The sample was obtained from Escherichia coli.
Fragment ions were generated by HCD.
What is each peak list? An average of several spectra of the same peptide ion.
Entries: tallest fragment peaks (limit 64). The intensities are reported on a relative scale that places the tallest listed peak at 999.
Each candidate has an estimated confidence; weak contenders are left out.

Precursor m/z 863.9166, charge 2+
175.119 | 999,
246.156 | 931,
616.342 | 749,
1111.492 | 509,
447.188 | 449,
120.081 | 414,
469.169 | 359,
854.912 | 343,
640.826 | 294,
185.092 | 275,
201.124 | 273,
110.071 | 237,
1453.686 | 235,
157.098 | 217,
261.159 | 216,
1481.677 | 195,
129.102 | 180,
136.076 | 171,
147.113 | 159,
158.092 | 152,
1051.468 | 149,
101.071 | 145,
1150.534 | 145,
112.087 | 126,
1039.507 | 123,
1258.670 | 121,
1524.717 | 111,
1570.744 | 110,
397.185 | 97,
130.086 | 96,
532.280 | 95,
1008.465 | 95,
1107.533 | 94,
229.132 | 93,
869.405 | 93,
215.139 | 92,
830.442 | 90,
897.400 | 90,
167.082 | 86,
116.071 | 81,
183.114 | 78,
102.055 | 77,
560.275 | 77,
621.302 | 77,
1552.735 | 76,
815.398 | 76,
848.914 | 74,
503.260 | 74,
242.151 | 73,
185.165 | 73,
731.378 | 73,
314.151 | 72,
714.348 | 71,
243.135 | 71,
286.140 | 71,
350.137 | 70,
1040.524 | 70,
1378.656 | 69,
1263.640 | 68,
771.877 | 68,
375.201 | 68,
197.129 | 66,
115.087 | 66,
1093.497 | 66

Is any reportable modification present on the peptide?
Yes, a sodium ion in place of a proton on D4.

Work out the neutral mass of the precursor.
Mass (neutral) 1725.819 Da, computed as (m/z − 1.00728) × 2.

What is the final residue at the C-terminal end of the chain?
R (arginine).

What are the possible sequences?
PSFDIVSEVDLQEAR plus a sodium ion in place of a proton (+21.982 Da), site not determined 0.99

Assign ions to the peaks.
y_1 (175.119), y_2 (246.156), y_3 (375.201), y_4 (503.260), y_5 (616.342), y_6 (731.378), y_7 (830.442), y_11 (1258.670), y_13++ (771.877), y_14++ (815.398), b_2 (185.092), b_4 (469.169), b_8 (897.400), b_10 (1111.492), b_13 (1481.677), b_14 (1552.735), y_1-NH3 (158.092), y_2-NH3 (229.132), y_6-NH3 (714.348), y_12-NH3 (1378.656), y_13-H2O (1524.717), b_2-H2O (167.082), b_3-H2O (314.151), b_10-H2O (1093.497), a_2 (157.098), a_8 (869.405), a_13 (1453.686), precursor-H2O++ (854.912), LQ internal (242.151), imm(Q) (101.071), imm(E) (102.055), imm(R-NH3) (112.087), imm(F) (120.081)

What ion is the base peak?
Identity of m/z 175.119: y_1 - the last residue (R), charge 1+.